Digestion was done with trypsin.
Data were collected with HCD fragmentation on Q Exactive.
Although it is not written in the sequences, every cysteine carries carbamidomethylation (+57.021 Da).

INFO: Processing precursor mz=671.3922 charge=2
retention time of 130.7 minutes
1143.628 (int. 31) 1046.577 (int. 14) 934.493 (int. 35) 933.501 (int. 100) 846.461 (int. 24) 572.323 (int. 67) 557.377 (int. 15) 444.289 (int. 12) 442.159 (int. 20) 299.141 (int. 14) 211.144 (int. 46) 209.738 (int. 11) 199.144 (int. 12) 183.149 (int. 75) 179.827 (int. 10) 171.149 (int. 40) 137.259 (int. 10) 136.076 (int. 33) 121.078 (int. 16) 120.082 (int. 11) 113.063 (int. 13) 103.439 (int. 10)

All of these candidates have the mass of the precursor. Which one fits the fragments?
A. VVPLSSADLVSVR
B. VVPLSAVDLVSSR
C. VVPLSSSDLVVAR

C: VVPLSSSDLVVAR. Tally of matched b and y ions: 6 for A, 6 for B and 8 for C.

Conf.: 0.99
Peak labels:
171.149 a2
183.149 int PL-CO
199.144 b2
211.144 int PL
444.289 y4
557.377 y5
572.323 y11^2
846.461 y8
933.501 y9
1046.577 y10
1143.628 y11